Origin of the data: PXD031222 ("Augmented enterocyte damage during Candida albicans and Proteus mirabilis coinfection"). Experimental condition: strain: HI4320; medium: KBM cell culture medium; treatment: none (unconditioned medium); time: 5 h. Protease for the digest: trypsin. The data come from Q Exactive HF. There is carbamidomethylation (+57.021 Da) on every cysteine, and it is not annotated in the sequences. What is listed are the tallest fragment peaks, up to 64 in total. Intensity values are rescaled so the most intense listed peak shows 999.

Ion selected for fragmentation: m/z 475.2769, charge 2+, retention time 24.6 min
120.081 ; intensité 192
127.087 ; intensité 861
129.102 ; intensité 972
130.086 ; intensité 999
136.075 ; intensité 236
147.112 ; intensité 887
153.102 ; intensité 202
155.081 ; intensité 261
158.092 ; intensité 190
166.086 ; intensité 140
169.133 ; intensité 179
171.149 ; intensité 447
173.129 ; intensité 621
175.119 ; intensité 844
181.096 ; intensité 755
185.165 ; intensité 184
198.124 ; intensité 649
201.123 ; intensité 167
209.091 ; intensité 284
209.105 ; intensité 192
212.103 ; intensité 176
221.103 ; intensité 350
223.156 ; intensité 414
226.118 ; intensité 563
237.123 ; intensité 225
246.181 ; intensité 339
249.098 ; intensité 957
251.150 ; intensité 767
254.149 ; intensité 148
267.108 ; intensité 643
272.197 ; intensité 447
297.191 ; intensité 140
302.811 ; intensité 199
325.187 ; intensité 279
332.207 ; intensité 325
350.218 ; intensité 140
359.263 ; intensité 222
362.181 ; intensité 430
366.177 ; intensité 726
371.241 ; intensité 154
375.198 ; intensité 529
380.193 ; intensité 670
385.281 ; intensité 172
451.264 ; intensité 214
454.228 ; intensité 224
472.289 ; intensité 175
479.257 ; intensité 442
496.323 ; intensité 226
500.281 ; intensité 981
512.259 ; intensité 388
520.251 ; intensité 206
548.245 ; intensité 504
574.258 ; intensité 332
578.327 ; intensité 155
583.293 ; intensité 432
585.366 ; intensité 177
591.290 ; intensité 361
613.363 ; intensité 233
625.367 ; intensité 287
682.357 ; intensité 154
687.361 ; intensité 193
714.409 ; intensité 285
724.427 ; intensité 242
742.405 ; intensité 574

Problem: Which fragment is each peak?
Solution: 127.087: a1, 129.102: y1-H2O, 130.086: y1-NH3, 147.112: y1, 155.081: b1, 198.124: a2, 209.091: b2-NH3, 226.118: b2, 246.181: y2, 297.191: a3, 325.187: b3, 350.218: int(HLV), 359.263: y3, 362.181: int(EHL-H2O), 366.177: int(VEH), 380.193: int(EHL), 454.228: b4, 479.257: int(VEHL), 496.323: y4, 574.258: b5-NH3, 591.290: b5, 625.367: y5, 724.427: y6

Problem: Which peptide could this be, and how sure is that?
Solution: [Delta:H(2)C(2)]-QAVEHLVK
Assignment confidence: strong, 90%